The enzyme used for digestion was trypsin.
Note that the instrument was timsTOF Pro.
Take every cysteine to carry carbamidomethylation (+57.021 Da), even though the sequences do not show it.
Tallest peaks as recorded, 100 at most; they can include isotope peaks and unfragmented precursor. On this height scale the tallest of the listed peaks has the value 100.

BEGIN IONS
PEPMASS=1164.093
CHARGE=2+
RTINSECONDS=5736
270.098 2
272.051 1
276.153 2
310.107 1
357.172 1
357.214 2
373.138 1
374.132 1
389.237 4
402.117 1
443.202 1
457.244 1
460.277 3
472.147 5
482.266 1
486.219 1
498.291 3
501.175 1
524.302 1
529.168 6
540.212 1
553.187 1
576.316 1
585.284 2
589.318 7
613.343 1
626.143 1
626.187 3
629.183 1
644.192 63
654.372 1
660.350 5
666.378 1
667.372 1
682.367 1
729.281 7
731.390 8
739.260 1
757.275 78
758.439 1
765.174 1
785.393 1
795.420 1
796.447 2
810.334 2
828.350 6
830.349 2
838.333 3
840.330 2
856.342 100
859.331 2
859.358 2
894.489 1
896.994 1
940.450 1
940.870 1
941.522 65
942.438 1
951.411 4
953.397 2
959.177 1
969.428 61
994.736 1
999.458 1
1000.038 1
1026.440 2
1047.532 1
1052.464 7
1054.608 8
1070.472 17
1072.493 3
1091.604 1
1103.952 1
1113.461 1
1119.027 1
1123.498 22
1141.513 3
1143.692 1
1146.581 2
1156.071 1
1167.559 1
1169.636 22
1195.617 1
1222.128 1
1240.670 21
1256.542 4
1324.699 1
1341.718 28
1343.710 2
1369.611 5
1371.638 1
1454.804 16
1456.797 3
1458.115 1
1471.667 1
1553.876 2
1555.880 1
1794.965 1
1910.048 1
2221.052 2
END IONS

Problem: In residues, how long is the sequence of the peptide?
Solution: Length: 22 residues.

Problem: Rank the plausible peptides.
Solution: QCEAGDLVITADIPLAAEAIEK [near certain]

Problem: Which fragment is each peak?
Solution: y2 = 276.153; int. AGDL = 357.172; y3 = 389.237; y4 = 460.277; b4-NH3 = 472.147; b5-NH3 = 529.168; y11-H2O^2 = 576.316; y5 = 589.318; b6-NH3 = 644.192; y6 = 660.350; y7 = 731.390; b7-NH3 = 757.275; b8-NH3 = 856.342; y9 = 941.522; b9-NH3 = 969.428; y10 = 1054.608; b10-NH3 = 1070.472; b11-NH3 = 1141.513; y11 = 1169.636; y12 = 1240.670; b12-NH3 = 1256.542; y13-NH3 = 1324.699; y13 = 1341.718; b13-NH3 = 1369.611; y14 = 1454.804; y15 = 1553.876; y19 = 1910.048

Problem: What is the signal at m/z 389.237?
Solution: The signal at m/z 389.237 is annotated y3: the last 3 residues (IEK), charge 1+.